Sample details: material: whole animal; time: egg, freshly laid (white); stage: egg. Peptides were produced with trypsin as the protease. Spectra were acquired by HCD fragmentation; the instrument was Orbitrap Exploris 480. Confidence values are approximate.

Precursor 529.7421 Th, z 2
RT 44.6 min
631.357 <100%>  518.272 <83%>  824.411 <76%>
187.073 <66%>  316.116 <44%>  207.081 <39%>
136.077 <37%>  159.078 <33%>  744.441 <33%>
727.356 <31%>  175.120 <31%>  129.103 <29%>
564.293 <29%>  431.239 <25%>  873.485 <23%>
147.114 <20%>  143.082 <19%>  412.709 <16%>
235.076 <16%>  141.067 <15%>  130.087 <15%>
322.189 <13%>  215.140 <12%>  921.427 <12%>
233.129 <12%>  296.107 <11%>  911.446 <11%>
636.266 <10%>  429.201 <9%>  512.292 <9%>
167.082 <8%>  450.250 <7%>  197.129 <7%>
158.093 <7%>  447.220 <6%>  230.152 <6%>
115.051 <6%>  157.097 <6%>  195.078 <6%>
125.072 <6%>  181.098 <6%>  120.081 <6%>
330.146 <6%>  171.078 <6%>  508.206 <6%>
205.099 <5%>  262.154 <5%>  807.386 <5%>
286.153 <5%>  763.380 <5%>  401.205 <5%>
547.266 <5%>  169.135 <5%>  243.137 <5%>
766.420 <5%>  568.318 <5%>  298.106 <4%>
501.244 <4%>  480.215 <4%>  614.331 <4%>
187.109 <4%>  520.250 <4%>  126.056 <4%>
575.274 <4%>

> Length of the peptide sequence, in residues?
It has 8 residues.

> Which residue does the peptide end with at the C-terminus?
R, that is, arginine.

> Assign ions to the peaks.
* 175.120 = y1
* 322.189 = y2
* 450.250 = y3
* 564.293 = y4
* 727.356 = y5
* 824.411 = y6
* 412.709 = y6++
* 911.446 = y7
* 235.076 = b2
* 158.093 = y1-NH3
* 547.266 = y4-NH3
* 807.386 = y6-NH3
* 447.220 = y7-H2O++
* 171.078 = b2-CH4SO
* 207.081 = a2
* 120.081 = imm F
* 136.077 = imm Y

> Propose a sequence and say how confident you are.
M(ox)SPYNQFR
P(correct): 99%
Probably mixed in: GEEILSGAQR (2+, m/z 530.28): b2 187.073, b3 316.116, b4 429.201, y4 431.239, y5 518.272, y6 631.357, y7 744.441, y8 873.485